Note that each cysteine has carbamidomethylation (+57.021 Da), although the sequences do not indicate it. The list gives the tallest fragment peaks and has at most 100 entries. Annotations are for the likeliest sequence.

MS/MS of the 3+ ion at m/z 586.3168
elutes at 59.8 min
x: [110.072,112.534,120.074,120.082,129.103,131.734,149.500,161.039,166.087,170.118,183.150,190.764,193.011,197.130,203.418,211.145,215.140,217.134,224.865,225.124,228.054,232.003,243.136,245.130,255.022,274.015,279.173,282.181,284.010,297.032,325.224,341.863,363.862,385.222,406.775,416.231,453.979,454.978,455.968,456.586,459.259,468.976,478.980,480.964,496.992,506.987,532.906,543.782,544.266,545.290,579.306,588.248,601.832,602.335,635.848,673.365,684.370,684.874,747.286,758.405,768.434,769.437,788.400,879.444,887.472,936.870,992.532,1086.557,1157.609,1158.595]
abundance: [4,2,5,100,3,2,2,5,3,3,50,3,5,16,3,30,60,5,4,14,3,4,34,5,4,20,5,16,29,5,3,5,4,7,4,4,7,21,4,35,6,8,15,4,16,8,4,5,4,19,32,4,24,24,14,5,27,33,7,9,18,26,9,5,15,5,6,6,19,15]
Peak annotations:
m/z 166.09: y1+ +F
m/z 279.17: y2+ +L
m/z 416.23: y3+ +H
m/z 673.37: y5+ +KE
m/z 788.40: y6+ +D
m/z 887.47: y7+ +V
m/z 1086.56: y9+ +AQ
m/z 543.78: y9++
m/z 1157.61: y10+ +A
m/z 579.31: y10++
m/z 635.85: y11++ +I
m/z 684.37: y12++ +P
m/z 456.59: y12+++
m/z 243.14: b2+ +EL
m/z 225.12: b2-H2O+
m/z 215.14: a2+
m/z 282.18: internal-PIA
m/z 110.07: imm H
m/z 120.08: imm F
m/z 684.87: y12++ iso1
Likeliest peptide: ELFPIAAQVDKEHLF - secure
Modified residues: none | Monoisotopic mass: 1755.9196 Da | Share of listed intensity explained: 47% | Source protein: Short-chain specific acyl-CoA dehydrogenase, mitochondrial (ACADS, P16219) | Protein's organism: Homo sapiens | Precursor neutral mass: 1755.929 Da | Order not shown by the fragments: E1-L2, A7-Q8, K11-E12

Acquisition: The sample was sourced from Homo sapiens. The spectra were recorded with HCD fragmentation.